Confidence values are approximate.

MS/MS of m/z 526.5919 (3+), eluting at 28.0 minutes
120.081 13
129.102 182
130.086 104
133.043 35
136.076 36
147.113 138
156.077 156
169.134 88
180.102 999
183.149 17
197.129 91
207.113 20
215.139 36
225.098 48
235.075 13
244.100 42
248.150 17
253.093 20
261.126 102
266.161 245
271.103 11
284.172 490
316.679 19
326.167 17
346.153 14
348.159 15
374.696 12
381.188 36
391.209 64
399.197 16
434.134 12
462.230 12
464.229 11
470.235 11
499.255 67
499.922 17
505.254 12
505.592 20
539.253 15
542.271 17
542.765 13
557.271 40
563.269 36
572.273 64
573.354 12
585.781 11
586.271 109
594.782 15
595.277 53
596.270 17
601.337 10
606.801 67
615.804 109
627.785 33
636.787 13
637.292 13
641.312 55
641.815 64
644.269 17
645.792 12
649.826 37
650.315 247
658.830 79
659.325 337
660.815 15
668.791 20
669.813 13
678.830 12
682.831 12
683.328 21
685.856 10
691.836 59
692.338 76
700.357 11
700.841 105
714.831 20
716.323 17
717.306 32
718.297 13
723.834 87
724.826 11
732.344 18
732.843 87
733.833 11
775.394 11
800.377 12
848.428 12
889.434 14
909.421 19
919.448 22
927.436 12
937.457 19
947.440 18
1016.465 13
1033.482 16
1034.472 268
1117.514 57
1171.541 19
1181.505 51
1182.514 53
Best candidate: LM[Oxidation]SFRPIC[Carbamidomethyl]SAN[Deamidated]HK
Posterior probability: 99%
Elemental formula: C67H108N20O20S2
Calculated mass: 1576.7490 Da
Precursor error: +3.1 ppm
Bond coverage: 12 of 12
Observed mass: 1576.754 Da
Stretches of unproven order: none
Annotated peaks:
120.081,Imm-F
129.102,y1-H2O+
130.086,y1-NH3+
133.043,Imm-C(cam)
147.113,y1+
197.129,b2-CH4SO+
261.126,b2+
266.161,y2-H2O+
284.172,y2+
326.167,b5++
348.159,b3+
374.696,b6++
381.188,y3-H2O+
391.209,internal SFR
399.197,y3+
434.134,internal C[Carbamidomethyl]SAN[Deamidated]
464.229,y8++
470.235,y4+
505.254,parent-CH4SO+++
505.592,parent-CH4SO+++ M+1
539.253,y5-H2O+
542.271,y9++
557.271,y5+
606.801,y10-H2O++
615.804,y10++
644.269,internal PIC[Carbamidomethyl]SAN[Deamidated]
650.315,y11-H2O++
659.325,y11++
700.841,y12-CH4SO++
716.323,b12++
717.306,y6+
723.834,y12-H2O++
732.843,y12++
909.421,y8-H2O+
927.436,y8+

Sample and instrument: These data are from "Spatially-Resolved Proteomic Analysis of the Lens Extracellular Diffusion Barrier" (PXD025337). organism=Bos taurus. Cleaved with trypsin. Mass spectrometer: Q Exactive Plus. Fragmentation method: HCD.